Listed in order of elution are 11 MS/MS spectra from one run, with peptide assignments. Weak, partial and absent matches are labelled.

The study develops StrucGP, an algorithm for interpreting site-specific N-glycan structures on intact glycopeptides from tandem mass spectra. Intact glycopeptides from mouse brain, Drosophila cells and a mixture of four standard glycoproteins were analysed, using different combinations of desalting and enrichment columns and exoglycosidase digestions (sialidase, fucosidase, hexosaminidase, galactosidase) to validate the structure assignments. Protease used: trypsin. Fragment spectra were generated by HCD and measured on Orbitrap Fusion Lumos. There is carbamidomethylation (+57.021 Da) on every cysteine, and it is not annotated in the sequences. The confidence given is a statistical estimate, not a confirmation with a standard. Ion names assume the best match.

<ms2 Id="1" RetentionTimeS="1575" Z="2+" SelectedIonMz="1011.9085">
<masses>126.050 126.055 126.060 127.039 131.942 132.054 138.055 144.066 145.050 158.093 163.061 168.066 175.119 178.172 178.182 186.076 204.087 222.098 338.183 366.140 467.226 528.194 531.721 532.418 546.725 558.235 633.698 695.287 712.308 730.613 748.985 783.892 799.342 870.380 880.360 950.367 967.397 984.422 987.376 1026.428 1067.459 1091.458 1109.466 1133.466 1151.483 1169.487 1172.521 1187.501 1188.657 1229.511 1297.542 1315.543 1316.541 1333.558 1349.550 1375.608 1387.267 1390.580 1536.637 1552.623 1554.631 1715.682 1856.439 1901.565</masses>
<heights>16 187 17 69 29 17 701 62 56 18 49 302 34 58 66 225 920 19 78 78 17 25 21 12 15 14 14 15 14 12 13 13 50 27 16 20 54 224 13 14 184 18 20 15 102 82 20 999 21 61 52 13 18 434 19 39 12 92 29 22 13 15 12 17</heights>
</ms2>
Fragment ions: y1 at 175.119; y2 at 338.183; y3 at 467.226; y5 at 712.308; y6 at 799.342; y7 at 870.380; y5-NH3 at 695.287; a2 at 158.093; ox HexNAc fragment at 138.055; ox HexNAc fragment at 144.066; ox HexNAc-2H2O at 168.066; ox HexNAc-H2O at 186.076; ox HexNAc at 204.087; ox HexHexNAc at 366.140; ox Hex2HexNAc at 528.194; Y0 at 984.422; Y1 at 1187.501; Y1+Fuc at 1333.558; Y2 at 1390.580; Y2+Fuc at 1536.637; Y3 at 1552.623
Candidates:
1. NASNMEYR, glycosylated (about 1038 Da of glycan, composition uncertain), 90%

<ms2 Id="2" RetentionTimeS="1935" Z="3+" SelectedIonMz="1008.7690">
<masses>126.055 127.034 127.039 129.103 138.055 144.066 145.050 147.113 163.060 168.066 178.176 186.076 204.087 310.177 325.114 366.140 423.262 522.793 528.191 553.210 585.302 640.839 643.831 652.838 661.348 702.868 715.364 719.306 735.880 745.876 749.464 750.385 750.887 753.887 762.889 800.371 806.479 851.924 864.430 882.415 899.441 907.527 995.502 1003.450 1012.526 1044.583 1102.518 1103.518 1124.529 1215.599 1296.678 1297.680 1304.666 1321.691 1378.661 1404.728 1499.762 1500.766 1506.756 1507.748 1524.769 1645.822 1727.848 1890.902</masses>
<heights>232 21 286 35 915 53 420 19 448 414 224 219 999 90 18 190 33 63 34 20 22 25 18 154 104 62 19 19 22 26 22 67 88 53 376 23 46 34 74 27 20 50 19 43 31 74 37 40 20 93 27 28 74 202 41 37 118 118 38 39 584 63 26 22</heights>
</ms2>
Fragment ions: y1 at 147.113; y2 at 310.177; y3 at 423.262; y6 at 749.464; y7 at 806.479; y8 at 907.527; y9 at 1044.583; y9^2 at 522.793; b7 at 800.371; b8 at 899.441; b9 at 1012.526; y1-H2O at 129.103; b8-NH3 at 882.415; b9-NH3 at 995.502; ox HexNAc fragment at 138.055; ox HexNAc fragment at 144.066; ox HexNAc-2H2O at 168.066; ox HexNAc-H2O at 186.076; ox HexNAc at 204.087; ox HexHexNAc at 366.140; ox Hex2HexNAc at 528.191; Y0^2 at 661.348; Y1^2 at 762.889; Y2^2 at 864.430; Y0 at 1321.691; Y1 at 1524.769; Y2 at 1727.848
Candidates:
1. YN(+1702.58)HTGQVVIYK, 90%
Formula: C125H198N18O67

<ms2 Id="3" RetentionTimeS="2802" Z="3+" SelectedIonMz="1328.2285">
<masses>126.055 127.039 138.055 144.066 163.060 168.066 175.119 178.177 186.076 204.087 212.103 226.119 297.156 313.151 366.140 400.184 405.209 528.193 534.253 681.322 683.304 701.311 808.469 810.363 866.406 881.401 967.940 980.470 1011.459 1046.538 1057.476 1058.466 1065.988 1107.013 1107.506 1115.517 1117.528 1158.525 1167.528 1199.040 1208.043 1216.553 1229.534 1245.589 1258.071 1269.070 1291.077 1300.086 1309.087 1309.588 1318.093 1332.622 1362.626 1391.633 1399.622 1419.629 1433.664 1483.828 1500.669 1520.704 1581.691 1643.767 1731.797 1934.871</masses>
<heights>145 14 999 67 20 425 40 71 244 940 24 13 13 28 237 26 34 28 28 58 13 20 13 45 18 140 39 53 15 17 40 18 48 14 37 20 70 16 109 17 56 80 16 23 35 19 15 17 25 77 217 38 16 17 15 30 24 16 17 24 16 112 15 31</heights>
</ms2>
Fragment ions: y1 at 175.119; y3 at 405.209; y4 at 534.253; y5 at 681.322; y6 at 810.363; y7 at 881.401; y8 at 980.470; y9 at 1117.528; y10 at 1245.589; y11 at 1332.622; y12 at 1433.664; y13 at 1520.704; y15 at 1731.797; y15^2 at 866.406; y19^2 at 1065.988; y20^2 at 1115.517; b7 at 701.311; y19-NH3^2 at 1057.476; y20-NH3^2 at 1107.013; b7-H2O at 683.304; ox HexNAc fragment at 138.055; ox HexNAc fragment at 144.066; ox HexNAc-2H2O at 168.066; ox HexNAc-H2O at 186.076; ox HexNAc at 204.087; ox HexHexNAc at 366.140; ox Hex2HexNAc at 528.193; Y0^2 at 1216.553; Y1^2 at 1318.093; Y2^2 at 1419.629; Y3^2 at 1500.669; Y4^2 at 1581.691; internal PN at 212.103; internal PNT at 313.151; internal PNTS at 400.184; y20-NH3^2 iso1 at 1107.506
Candidates:
1. SDVPNTSPNSTSQHVAEFETER plus an N-glycan near 1550 Da; its composition is open, taking the precursor as the M+1 isotope peak, 90%

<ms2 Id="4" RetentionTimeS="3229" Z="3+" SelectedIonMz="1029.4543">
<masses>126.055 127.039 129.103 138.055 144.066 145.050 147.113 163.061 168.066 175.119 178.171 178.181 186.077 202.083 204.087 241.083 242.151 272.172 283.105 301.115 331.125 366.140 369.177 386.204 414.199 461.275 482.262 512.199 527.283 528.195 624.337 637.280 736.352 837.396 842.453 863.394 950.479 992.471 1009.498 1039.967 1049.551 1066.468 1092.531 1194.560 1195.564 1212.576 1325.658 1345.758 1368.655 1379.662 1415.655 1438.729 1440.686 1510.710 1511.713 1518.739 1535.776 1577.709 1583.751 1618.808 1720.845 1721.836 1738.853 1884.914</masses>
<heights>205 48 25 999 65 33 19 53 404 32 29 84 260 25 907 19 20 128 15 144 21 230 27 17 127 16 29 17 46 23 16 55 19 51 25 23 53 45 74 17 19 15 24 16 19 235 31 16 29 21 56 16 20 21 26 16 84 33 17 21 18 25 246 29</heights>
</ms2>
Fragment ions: y1 at 147.113; y4 at 461.275; y9 at 1009.498; b3 at 301.115; b4 at 414.199; b5 at 527.283; b6 at 624.337; y1-H2O at 129.103; y9-NH3 at 992.471; b3-H2O at 283.105; a4 at 386.204; ox HexNAc fragment at 138.055; ox HexNAc fragment at 144.066; ox HexNAc-2H2O at 168.066; ox HexNAc-H2O at 186.077; ox HexNAc at 204.087; ox HexHexNAc at 366.140; ox HexHexNAcFuc at 512.199; ox Hex2HexNAc at 528.195; Y0 at 1535.776; Y1 at 1738.853; Y1+Fuc at 1884.914; internal SN at 202.083; internal QL at 242.151
Candidates:
1. DGQLLPSSNYSNIK plus an N-glycan near 1550 Da; its composition is open, taking the precursor as the M+1 isotope peak, 90%

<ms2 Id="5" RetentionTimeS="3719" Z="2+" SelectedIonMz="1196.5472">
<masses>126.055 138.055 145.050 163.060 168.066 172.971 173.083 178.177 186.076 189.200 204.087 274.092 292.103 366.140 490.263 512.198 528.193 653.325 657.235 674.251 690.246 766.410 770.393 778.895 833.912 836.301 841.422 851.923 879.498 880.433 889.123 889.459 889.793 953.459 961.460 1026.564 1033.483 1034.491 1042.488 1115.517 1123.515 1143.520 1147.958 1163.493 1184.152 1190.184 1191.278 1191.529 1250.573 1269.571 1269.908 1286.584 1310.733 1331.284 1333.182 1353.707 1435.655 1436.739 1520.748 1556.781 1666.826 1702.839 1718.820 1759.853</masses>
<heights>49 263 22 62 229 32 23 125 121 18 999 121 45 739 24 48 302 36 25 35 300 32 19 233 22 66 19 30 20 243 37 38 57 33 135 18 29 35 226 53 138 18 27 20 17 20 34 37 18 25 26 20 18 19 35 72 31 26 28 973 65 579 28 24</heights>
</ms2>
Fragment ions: y4 at 490.263; y5 at 653.325; y6 at 766.410; y7 at 879.498; b9-H2O at 961.460; ox HexNAc fragment at 138.055; ox HexNAc-2H2O at 168.066; ox HexNAc-H2O at 186.076; ox HexNAc at 204.087; ox HexHexNAc at 366.140; ox HexHexNAcFuc at 512.198; ox Hex2HexNAc at 528.193; Y1^2 at 778.895; Y1+Fuc^2 at 851.923; Y2^2 at 880.433; Y2+Fuc^2 at 953.459; Y4^2 at 1042.488; Y5^2 at 1123.515; Y0 at 1353.707; Y1 at 1556.781; Y1+Fuc at 1702.839; Y2 at 1759.853
Candidates:
1. TNTSALLYDSLR carrying about 1038 Da of N-glycan of unsettled composition, 90%

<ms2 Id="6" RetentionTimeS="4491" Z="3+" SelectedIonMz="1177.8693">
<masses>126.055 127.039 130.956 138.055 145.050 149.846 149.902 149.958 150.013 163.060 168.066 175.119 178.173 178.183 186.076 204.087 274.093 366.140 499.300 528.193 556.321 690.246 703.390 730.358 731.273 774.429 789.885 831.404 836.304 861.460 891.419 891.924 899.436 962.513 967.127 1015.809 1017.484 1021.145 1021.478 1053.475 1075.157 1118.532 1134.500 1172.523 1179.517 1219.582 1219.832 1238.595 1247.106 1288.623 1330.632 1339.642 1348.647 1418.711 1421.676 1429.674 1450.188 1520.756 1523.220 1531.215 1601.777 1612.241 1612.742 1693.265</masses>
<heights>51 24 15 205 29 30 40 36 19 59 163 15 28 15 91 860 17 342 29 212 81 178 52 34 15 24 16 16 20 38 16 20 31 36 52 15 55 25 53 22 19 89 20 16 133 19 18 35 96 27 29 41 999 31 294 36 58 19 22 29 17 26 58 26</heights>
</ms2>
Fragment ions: y1 at 175.119; y4 at 499.300; y5 at 556.321; y6 at 703.390; y7 at 774.429; y8 at 861.460; y9 at 962.513; b6 at 730.358; b7 at 831.404; b8 at 1017.484; b9 at 1118.532; ox HexNAc fragment at 138.055; ox HexNAc-2H2O at 168.066; ox HexNAc-H2O at 186.076; ox HexNAc at 204.087; ox HexHexNAc at 366.140; ox Hex2HexNAc at 528.193; Y1^3 at 899.436; Y2^3 at 967.127; Y2+Fuc^3 at 1015.809; Y3^3 at 1021.145; Y4^3 at 1075.157; Y0^2 at 1247.106; Y1^2 at 1348.647; Y1+Fuc^2 at 1421.676; Y2^2 at 1450.188; Y2+Fuc^2 at 1523.220; Y3^2 at 1531.215; Y4^2 at 1612.241; Y5^2 at 1693.265; Y3^3 iso1 at 1021.478; Y4^2 iso1 at 1612.742
Candidates:
1. KNNMEITWTPMN(+1038.38)ATSAFGPNLR, 90%
Formula: C148H235N33O62S2

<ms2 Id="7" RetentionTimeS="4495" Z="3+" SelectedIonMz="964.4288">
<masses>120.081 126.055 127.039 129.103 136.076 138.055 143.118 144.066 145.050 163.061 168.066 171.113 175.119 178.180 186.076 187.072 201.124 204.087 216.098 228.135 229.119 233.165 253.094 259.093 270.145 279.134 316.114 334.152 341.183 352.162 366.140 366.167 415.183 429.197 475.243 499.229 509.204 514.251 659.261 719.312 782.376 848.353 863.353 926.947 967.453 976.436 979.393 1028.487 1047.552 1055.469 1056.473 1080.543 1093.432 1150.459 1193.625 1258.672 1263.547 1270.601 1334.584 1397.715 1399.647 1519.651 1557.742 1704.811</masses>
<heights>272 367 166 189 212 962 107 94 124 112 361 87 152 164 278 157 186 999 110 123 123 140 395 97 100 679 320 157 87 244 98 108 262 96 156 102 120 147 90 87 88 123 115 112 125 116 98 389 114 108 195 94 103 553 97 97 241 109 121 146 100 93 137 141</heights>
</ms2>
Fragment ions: y1 at 175.119; b2 at 253.094; b3 at 352.162; b4 at 499.229; b5 at 659.261; b7 at 863.353; b8 at 976.436; b3-H2O at 334.152; ox HexNAc fragment at 138.055; ox HexNAc fragment at 144.066; ox HexNAc-2H2O at 168.066; ox HexNAc-H2O at 186.076; ox HexNAc at 204.087; ox HexHexNAc at 366.140; Y0^2 at 926.947; Y1^2 at 1028.487; immonium F at 120.081
Candidates:
1. HDVFCGFLLCTNLTR plus an N-glycan near 1038 Da; its composition is open, 90%

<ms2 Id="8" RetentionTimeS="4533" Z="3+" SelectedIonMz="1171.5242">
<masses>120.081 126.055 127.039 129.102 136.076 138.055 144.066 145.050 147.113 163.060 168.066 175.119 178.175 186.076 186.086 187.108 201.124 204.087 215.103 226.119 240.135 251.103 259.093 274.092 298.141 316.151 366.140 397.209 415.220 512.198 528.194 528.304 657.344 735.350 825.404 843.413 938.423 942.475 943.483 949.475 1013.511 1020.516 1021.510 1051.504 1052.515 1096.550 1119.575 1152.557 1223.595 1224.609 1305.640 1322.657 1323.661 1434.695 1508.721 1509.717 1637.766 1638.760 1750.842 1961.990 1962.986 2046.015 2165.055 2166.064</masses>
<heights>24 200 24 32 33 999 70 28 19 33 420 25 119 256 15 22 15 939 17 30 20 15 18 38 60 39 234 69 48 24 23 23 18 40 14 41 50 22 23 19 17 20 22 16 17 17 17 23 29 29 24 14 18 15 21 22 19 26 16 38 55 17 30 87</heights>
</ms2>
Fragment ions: y1 at 147.113; y6 at 735.350; y8 at 949.475; y9 at 1020.516; y10 at 1119.575; y12 at 1305.640; y13 at 1434.695; b2 at 215.103; b3 at 316.151; b4 at 415.220; b5 at 528.304; b6 at 657.344; b8 at 843.413; b9 at 942.475; b10 at 1013.511; y1-H2O at 129.102; b3-H2O at 298.141; b4-H2O at 397.209; b8-H2O at 825.404; b11-H2O at 1096.550; a2 at 187.108; ox HexNAc fragment at 138.055; ox HexNAc fragment at 144.066; ox HexNAc-2H2O at 168.066; ox HexNAc-H2O at 186.076; ox HexNAc at 204.087; ox HexHexNAc at 366.140; ox HexHexNAcFuc at 512.198; ox Hex2HexNAc at 528.194; Y0 at 1961.990; Y1 at 2165.055; internal VT at 201.124; b9 iso1 at 943.483; y9 iso1 at 1021.510; Y0 iso1 at 1962.986
Candidates:
1. DVTVIEGEVATISCQVNK carrying about 1550 Da of N-glycan of unsettled composition, taking the precursor as the M+1 isotope peak, 90%

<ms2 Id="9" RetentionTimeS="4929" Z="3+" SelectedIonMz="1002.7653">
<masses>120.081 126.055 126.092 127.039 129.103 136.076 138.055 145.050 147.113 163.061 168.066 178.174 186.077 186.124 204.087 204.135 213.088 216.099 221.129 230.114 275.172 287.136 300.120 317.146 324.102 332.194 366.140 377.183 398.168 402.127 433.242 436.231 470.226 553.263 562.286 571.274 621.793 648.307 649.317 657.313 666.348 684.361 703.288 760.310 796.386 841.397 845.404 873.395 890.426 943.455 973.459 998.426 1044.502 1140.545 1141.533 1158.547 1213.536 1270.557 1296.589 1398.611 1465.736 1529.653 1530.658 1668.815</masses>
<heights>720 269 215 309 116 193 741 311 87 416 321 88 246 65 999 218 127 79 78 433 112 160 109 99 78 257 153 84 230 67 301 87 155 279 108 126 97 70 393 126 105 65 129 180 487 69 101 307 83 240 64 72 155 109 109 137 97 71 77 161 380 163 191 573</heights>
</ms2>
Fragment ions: nothing assigned
Candidates: no confident match

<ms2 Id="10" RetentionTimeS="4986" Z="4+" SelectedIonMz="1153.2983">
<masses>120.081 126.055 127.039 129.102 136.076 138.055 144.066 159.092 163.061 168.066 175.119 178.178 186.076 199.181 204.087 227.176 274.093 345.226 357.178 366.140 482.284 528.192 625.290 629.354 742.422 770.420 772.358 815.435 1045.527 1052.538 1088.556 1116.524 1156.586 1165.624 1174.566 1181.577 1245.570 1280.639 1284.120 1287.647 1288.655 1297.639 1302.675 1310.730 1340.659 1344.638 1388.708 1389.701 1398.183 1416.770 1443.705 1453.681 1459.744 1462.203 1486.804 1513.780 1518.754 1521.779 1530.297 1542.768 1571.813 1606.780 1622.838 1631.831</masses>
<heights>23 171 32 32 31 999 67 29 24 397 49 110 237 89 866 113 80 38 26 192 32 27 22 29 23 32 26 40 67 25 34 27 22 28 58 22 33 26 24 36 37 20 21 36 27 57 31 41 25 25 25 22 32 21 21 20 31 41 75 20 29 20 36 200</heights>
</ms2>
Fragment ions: y1 at 175.119; y3 at 345.226; y4 at 482.284; y5 at 629.354; y6 at 815.435; y8 at 1045.527; y9 at 1174.566; y10 at 1287.647; y11 at 1388.708; y12 at 1459.744; b2 at 227.176; b11 at 1165.624; b12 at 1302.675; b14 at 1486.804; b23-H2O^2 at 1280.639; a2 at 199.181; ox HexNAc fragment at 138.055; ox HexNAc fragment at 144.066; ox HexNAc-2H2O at 168.066; ox HexNAc-H2O at 186.076; ox HexNAc at 204.087; ox HexHexNAc at 366.140; ox Hex2HexNAc at 528.192; Y0^2 at 1530.297; Y1^2 at 1631.831; internal LQD at 357.178; immonium F at 120.081; immonium W at 159.092; y10 iso1 at 1288.655; y11 iso1 at 1389.701
Candidates:
1. ILLQDLSSSAHHLANATLETEWFHGLR, glycosylated (about 1550 Da of glycan, composition uncertain), taking the precursor as the M+1 isotope peak, 90%

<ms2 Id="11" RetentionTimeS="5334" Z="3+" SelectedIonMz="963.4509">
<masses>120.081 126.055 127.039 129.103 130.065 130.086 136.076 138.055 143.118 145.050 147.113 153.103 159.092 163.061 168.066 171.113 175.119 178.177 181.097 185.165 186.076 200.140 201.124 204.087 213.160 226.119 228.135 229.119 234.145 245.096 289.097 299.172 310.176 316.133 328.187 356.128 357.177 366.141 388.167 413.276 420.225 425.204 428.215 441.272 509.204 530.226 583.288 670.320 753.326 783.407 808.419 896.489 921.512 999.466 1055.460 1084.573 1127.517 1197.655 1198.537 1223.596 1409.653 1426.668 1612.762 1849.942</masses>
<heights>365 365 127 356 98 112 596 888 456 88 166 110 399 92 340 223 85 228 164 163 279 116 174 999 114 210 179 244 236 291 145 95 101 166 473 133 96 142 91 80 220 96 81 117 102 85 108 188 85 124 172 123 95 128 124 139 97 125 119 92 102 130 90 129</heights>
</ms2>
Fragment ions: nothing assigned
Candidates: unassigned